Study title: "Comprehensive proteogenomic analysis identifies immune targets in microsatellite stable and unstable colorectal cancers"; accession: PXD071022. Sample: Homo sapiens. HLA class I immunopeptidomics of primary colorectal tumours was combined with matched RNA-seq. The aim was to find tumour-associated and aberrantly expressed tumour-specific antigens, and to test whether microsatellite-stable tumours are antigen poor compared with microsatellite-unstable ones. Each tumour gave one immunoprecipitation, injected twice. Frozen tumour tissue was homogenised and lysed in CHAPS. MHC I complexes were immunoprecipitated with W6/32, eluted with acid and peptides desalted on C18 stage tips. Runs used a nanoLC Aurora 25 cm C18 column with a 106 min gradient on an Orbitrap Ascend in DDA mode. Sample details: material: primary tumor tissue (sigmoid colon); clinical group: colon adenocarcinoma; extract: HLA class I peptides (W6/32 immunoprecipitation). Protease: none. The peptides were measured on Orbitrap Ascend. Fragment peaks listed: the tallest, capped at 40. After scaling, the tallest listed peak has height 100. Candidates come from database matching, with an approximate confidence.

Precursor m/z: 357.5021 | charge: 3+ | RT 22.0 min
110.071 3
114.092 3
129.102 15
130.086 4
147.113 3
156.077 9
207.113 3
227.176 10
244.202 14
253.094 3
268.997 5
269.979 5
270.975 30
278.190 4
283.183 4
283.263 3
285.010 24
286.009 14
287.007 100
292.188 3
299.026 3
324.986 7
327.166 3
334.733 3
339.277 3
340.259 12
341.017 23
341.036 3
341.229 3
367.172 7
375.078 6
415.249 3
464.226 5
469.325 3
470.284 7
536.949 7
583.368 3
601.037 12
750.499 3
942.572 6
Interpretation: KSFEDPPNH, strong, 90%
PTMs: none
Formula: C47H67N13O16
Precursor mass error: +1.5 ppm
Intensity explained: 7%
Bond coverage: 3 of 8
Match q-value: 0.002
Taxon: Homo sapiens
Neutral mass: 1069.484 Da
Residues whose order the peaks leave open: K1-D5, P7-N8
Marked peaks:
- 156.077: y1+
- 367.172: y3+
- 464.226: y4+
- 110.071: H immonium
- 253.094: y2-NH3+